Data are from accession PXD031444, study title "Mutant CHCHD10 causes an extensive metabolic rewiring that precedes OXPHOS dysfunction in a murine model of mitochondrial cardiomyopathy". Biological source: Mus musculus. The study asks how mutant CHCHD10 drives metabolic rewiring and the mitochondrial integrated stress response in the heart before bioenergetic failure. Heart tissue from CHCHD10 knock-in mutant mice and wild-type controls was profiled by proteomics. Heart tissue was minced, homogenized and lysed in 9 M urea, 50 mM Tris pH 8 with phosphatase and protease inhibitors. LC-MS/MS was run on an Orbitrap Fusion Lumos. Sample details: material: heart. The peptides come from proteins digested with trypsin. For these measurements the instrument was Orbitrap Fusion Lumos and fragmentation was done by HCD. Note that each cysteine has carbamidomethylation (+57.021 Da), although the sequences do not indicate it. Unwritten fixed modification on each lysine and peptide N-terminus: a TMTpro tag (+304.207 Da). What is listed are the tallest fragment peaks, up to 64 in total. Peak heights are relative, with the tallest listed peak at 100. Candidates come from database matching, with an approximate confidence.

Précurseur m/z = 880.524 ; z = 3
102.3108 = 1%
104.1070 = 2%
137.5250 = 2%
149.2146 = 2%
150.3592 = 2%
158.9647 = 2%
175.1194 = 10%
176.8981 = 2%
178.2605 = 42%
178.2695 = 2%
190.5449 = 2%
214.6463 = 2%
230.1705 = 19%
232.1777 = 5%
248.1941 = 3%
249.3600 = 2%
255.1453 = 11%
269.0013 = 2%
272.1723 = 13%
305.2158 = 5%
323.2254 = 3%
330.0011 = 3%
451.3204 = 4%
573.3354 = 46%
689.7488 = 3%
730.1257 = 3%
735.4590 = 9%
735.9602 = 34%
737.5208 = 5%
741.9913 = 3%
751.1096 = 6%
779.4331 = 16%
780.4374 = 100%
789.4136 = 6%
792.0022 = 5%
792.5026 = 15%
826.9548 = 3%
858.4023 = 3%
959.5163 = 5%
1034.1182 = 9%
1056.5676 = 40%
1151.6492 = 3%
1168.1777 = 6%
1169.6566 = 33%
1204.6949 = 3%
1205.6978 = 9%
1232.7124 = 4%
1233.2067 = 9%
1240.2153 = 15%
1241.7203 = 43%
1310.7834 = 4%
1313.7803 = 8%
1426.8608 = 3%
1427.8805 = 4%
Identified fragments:
y1 175.1194
y2-NH3 255.1453
y2 272.1723
cleaved tag 305.2158
y5 573.3354
b5 2+ 735.9602
b1 737.5208
y7 789.4136
b6 2+ 792.5026
y9 959.5163
b11 2+ 1034.1182
y10 1056.5676
y11-H2O 1151.6492
y11 1169.6566
Plausible peptides:
- KGEKDIPGLTDTTVPR (99%)
Mods: only the fixed ones; Calculated mass: 2638.5476 Da; Explained intensity: 40%; Bonds covered: 8 of 15; From protein: Small ribosomal subunit protein eS6 (Rps6, P62754); Species: Mus musculus; Neutral mass: 2638.550 Da; Residues the ladder does not order: G2-D5, G8-L9, T10-D11, T12-V14